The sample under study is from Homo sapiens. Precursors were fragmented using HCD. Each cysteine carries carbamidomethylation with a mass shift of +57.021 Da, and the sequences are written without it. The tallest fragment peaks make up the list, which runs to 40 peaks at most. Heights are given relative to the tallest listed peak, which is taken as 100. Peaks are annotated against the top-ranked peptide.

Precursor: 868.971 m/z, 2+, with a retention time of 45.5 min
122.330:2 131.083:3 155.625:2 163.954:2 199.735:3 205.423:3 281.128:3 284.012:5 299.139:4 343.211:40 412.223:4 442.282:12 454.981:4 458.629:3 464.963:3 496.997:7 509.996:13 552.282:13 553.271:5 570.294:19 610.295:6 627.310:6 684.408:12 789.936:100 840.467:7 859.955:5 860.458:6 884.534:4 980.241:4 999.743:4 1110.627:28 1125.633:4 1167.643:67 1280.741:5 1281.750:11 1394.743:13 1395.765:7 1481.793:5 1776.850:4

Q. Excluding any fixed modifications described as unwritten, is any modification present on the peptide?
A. Yes. Mods: deamidation on Q9.

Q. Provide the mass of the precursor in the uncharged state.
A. The expression (m/z − 1.00728) × 2 evaluates to 1735.927 Da.

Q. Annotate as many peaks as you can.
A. {"y3": 343.211, "y4": 442.282, "y6": 684.408, "y8": 884.534, "y10": 1110.627, "y11": 1167.643, "y12": 1280.741, "y14": 1481.793, "y15^2": 789.936, "b6": 570.294, "b7": 627.310, "b14": 1394.743, "b6-H2O": 552.282, "b6-NH3": 553.271, "b7-NH3": 610.295, "a2": 131.083, "prec-H2O^2": 859.955, "prec-NH3^2": 860.458, "internal PSN-H2O": 281.128, "internal PSN": 299.139, "internal PSNL": 412.223}

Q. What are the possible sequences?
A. {"SAPSNLGPQ(deam)TVLEVPAR": 0.99}

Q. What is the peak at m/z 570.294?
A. m/z 570.294 is identified as b6, representing the first 6 residues (SAPSNL), charge 1+.